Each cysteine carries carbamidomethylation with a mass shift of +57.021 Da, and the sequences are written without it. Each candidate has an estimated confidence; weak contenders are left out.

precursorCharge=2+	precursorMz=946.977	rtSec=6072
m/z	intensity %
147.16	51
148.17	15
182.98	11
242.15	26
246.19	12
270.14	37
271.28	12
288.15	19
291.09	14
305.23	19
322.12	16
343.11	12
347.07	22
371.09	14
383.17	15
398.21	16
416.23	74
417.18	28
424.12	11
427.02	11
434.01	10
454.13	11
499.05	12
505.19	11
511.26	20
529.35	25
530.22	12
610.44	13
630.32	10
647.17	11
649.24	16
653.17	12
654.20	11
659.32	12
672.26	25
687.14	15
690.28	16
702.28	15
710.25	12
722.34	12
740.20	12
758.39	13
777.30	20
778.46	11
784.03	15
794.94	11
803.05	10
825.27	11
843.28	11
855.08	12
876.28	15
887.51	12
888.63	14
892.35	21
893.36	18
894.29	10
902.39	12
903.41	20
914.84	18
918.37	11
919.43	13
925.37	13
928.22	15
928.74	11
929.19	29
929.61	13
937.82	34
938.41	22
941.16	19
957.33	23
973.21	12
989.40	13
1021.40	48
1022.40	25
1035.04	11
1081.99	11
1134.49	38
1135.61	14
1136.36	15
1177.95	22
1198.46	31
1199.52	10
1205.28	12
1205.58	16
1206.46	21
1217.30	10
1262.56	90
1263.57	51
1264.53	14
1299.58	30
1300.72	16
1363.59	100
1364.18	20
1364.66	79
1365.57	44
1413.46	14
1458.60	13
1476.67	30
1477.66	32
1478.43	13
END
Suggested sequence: SSIQITGALEDQM[+15.9949]NQLK isolated at M+1
Assignment confidence: 90%
Lower-ranked matches: MRQYPGSWAEGTLQLR (confidence 5%)
Chemical formula: C78H134N22O30S; Calculated mass: 1890.9357 Da; Cleavages seen: 11 of 16; Stretches of unproven order: S1-I3, M13-L16
Annotation for the leading candidate: y1+ 147.16; y2-H2O+ 242.15; b3-H2O+ 270.14; b3+ 288.15; b4-H2O+ 398.21; b4+ 416.23; b4+ isotope 417.18; b5-H2O+ 511.26; b5+ 529.35; b5+ isotope 530.22; b6+ 630.32; y5+ 649.24; a7+ 659.32; b8+ 758.39; y6+ 777.30; y6+ isotope 778.46; y14++ 803.05; y7+ 892.35; prec-H2O++ 937.82; y8+ 1021.40; y8+ isotope 1022.40; y9+ 1134.49; y9+ isotope 1135.61; y10+ 1205.58; y11+ 1262.56; y11+ isotope 1263.57; y12+ 1363.59; y13+ 1476.67; y13+ isotope 1477.66

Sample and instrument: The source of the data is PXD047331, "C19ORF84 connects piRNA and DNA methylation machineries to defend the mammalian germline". Material from Mus musculus was analysed. Cleavage enzyme: trypsin. These are HCD spectra acquired on Orbitrap Fusion Lumos. Fragment m/z values are accurate only to about 0.5.